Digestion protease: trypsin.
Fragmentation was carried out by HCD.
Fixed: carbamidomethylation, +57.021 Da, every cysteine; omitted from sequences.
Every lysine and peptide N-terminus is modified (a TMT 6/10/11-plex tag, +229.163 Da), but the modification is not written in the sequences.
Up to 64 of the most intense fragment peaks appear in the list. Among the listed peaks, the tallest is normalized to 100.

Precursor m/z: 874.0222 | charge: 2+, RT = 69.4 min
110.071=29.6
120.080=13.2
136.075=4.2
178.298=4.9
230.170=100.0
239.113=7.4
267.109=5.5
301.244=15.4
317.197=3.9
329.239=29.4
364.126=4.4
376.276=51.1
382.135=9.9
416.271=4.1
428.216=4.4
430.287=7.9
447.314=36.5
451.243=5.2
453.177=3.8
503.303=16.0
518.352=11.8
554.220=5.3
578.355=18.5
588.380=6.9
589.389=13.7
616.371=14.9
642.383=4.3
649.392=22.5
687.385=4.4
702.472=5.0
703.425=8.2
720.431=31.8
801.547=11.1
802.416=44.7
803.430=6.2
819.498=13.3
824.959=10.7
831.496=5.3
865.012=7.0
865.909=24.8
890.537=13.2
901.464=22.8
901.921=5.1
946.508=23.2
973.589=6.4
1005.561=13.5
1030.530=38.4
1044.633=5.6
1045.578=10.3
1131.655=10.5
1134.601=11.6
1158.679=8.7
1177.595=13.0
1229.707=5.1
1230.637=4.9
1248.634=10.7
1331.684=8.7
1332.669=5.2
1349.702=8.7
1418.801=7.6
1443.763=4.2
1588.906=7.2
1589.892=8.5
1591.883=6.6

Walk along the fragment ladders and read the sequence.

Precursor at m/z 874.0222 and 2+, hence neutral mass 1746.030 Da.

The y ions, taken from the C-terminus, build up from water plus a proton (19.018):
y1 376.276: +357.258 = K(+229.16)
y2 447.314: +71.038 = A
y3 518.352: +71.038 = A
y4 589.389: +71.037 = A
y5 702.472: +113.083 = L/I
y6 801.547: +99.075 = V
y8 973.589: +172.042 = tentatively D + G, order unknown
y9 1044.633: +71.044 = A
y10 1131.655: +87.022 = S
y ion 1418.801: +287.146 = tentatively M + R, or T + W, order unknown
From the final y ion to the full peptide (MH+): 328.24 = V with the terminal +229.16

Start at 1.007 (a proton) and follow the b series from the N-terminus:
b1 329.239: +328.232 = V with the terminal +229.16
b2 416.271: +87.032 = S
b3 503.303: +87.032 = S
b5 703.425: +200.122 = tentatively L/I + S, or T + V, order unknown
b ion 946.508: +243.083 = tentatively D + Q, or E + N, or G + W, order unknown
b ion 1045.578: +99.070 = V
b ion 1229.707: +184.129 = tentatively A + L/I, order unknown
Taking water and the last b ion from MH+ leaves 499.32 = a gap, left open

Joining the ladders at b 503.303 and y 1131.655: 113.09 = L/I

Partial sequence: VSSLSA[172.042 Da]VLAAAK. Each L may be isoleucine.

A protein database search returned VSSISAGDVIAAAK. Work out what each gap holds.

172.042: GD, 172.048 by calculation
The peptide's calculated mass is 1746.029 Da.

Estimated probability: 0.99
Fragment annotation:
230.170: whole tag
301.244: a1
329.239: b1
376.276: y1
416.271: b2
430.287: y2-NH3
447.314: y2
503.303: b3
518.352: y3
589.389: y4
702.472: y5
703.425: b5
801.547: y6
865.012: prec-H2O++
946.508: b8
973.589: y8
1044.633: y9
1045.578: b9
1131.655: y10
1229.707: b11
1418.801: y13